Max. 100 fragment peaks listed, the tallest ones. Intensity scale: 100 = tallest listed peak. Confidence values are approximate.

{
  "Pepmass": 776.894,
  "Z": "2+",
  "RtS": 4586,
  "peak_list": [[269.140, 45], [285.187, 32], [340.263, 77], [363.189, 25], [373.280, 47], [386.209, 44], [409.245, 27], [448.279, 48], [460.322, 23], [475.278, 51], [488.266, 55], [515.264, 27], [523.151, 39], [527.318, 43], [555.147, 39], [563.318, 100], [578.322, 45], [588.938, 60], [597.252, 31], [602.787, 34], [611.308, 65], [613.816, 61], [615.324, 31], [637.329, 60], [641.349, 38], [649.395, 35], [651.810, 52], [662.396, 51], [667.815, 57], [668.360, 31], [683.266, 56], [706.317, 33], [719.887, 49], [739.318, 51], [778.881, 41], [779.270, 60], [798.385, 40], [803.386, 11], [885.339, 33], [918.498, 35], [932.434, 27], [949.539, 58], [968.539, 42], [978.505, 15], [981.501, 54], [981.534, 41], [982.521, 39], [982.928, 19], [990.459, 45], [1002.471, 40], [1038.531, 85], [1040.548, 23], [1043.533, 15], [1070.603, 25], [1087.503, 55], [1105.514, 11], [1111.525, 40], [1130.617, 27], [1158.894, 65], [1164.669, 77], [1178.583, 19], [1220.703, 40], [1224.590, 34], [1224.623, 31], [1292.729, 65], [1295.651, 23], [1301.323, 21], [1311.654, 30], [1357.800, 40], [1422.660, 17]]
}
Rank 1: SLGAWGGDFVMVVSK
Match probability: 0.90
PTMs: none
Molecular formula: C71H109N17O20S
Bonds covered: 6 of 14
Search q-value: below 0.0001
Protein: Phosphomevalonate kinase (SAMN05444388_101525, A0A1M5GQT5)
Residues: 265-279
Precursor neutral mass: 1551.773 Da
Order taken from the database: S1-G3, G7-F9, M11-K15
Fragment annotation: b5 = 515.264, y5 = 563.318, y6 = 662.396, y9 = 981.501, b10 = 990.459, y10 = 1038.531, y11 = 1224.623, y12 = 1295.651

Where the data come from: Derived from Flavobacterium johnsoniae. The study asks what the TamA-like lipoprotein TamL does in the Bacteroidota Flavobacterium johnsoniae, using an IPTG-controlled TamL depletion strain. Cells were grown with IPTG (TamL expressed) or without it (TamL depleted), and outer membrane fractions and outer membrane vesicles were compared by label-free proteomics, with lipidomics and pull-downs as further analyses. Sample conditions: medium: CYE medium. The protease here was trypsin. Instrument = timsTOF Pro.